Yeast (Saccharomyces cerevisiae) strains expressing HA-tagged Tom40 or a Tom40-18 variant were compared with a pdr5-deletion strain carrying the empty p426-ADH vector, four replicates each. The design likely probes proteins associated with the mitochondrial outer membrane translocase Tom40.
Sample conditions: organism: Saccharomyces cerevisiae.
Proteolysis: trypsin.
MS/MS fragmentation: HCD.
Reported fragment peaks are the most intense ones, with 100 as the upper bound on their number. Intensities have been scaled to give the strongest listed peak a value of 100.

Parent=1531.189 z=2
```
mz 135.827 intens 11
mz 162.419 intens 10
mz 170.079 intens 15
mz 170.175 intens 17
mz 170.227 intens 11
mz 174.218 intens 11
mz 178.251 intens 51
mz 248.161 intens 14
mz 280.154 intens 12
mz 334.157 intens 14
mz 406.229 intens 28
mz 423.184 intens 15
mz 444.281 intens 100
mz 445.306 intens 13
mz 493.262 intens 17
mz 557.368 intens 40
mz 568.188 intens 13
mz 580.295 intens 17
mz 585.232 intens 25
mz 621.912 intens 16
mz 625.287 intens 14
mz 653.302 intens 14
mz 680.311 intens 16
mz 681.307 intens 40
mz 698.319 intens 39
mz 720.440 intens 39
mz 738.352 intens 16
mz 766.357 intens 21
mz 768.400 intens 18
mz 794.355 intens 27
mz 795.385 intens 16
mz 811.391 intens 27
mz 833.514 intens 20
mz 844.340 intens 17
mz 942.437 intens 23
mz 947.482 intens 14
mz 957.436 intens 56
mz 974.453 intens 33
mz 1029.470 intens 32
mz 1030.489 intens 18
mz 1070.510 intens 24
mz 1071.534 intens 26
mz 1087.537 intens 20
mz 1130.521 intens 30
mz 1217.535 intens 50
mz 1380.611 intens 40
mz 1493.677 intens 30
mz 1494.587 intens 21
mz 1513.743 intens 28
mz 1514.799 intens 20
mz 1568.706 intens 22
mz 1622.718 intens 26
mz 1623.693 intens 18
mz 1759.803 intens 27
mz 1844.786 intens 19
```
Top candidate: YTSAFWGENFVHELYSTSSSSTSSSATK 0.90
PTMs: none
Elemental formula: C135H193N33O49
Bond coverage: 13 of 27
Labelled peaks: [(957.44, "b16-H2O(2+)"), (1217.54, "y13"), (1380.61, "y14"), (1029.47, "y11"), (1493.68, "y15"), (1130.52, "y12"), (406.23, "y4"), (1759.80, "y17"), (1622.72, "y16"), (942.44, "y10"), (1568.71, "b13"), (580.30, "y6"), (493.26, "y5"), (738.35, "y15-H2O(2+)"), (423.18, "b4"), (248.16, "y2")]